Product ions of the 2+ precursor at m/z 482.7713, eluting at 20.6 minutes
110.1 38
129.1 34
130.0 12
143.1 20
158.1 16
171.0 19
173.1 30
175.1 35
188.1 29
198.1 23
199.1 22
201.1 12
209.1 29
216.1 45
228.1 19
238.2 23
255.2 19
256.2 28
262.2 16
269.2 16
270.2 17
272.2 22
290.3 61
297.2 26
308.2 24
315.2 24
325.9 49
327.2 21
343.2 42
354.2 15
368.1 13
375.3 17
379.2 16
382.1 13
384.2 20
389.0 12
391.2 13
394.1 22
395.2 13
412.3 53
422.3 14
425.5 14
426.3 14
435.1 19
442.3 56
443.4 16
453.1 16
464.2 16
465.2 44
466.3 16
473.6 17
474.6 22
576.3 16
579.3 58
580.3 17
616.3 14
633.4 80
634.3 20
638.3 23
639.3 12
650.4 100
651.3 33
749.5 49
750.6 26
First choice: NTVAHVAPR, firm, 99%
Chemical formula: C41H69N15O12 | Calculated monoisotopic mass: 963.5250 Da | Precursor error: +3.1 ppm | Matched intensity: 47% | Cleavages seen: 7 of 8 | From protein: Uncharacterized protein (Tb10.61.2190, Q388F0) | Taxon: Trypanosoma brucei | Stretches of unproven order: N1-T2
Peak annotations: imm. H = 110.1 | y1-NH3 = 158.1 | y1 = 175.1 | a2 = 188.1 | b2-H2O = 198.1 | b2 = 216.1 | y2-NH3 = 255.2 | y2 = 272.2 | y5 2+ = 290.3 | b3-H2O = 297.2 | b3 = 315.2 | y6 2+ = 325.9 | y3 = 343.2 | y7 2+ = 375.3 | y4 = 442.3 | y4 iso1 = 443.4 | y5 = 579.3 | y5 iso1 = 580.3 | y6 = 650.4 | y6 iso1 = 651.3 | y7 = 749.5 | y7 iso1 = 750.6

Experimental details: Organism of origin: Trypanosoma brucei. Biotin labelling (100 µM, 20 min), mitochondrial isolation, streptavidin bead pulldown, SDS-aided on-bead precipitation and trypsin digestion; nano-LC on a 65 cm CSH C18 column, Orbitrap Fusion Lumos, DDA with HCD and ion trap MS2. Recorded for this sample: strain: procyclic form 29-13; material: mitochondrial extract; extract: streptavidin pulldown of biotinylated proteins; genotype: RESC6-TurboID, RESC14 RNAi. The digestion used trypsin. Mass spectrometer: Orbitrap Fusion Lumos. Fragmentation method: HCD. The fragment scans are low resolution (about ±0.5 m/z).